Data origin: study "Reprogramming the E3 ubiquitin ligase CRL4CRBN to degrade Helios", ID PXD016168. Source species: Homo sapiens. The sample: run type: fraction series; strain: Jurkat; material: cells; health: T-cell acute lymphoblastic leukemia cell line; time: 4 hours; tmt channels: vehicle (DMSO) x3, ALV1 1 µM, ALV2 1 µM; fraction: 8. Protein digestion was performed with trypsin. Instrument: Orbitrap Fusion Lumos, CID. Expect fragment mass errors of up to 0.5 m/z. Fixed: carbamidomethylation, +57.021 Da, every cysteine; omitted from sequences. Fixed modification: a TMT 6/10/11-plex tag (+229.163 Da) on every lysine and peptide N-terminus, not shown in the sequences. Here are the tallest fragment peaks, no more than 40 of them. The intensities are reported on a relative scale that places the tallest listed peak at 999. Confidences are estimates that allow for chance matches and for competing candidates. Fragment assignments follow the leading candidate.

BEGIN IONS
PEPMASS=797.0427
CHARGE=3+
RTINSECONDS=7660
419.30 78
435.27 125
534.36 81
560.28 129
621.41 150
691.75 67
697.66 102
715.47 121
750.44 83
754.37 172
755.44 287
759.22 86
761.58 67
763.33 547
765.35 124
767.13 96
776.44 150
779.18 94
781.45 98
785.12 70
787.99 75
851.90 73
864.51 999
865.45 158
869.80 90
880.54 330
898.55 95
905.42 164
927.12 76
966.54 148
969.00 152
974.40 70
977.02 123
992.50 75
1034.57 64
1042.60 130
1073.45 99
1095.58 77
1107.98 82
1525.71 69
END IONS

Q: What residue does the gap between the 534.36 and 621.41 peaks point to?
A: Gap: 87.05 | Match: serine (S) | Residue mass: 87.03

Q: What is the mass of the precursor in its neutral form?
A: It is 2388.106 Da, since (m/z − 1.00728) × 3 gives that value.

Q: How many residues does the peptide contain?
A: Number of residues: 19.

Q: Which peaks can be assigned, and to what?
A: y3 (435.27), y4 (534.36), y5 (621.41), y6 (750.44), y7 (865.45), y8 (966.54), y9 (1095.58), y13 (1525.71), b5 (765.35), b6 (864.51), b17 2+ (1034.57), b18 2+ (1107.98), b3-NH3 (560.28), b16-H2O 2+ (969.00), y13 2+ or b12 2+ (763.33)

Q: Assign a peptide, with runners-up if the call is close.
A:
1. ESMSTVPADFETDESVLM[+15.9949]R (secure)

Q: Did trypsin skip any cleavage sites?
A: No.

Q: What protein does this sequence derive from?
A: Histone RNA hairpin-binding protein (SLBP, Q14493), residues 119 to 137.

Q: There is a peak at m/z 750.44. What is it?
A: The peak at m/z 750.44 belongs to y6, i.e. the last 6 residues (ESVLMR), charge 1+.

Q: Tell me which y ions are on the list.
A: y3, y4, y5, y6, y7, y8, y9 and y13.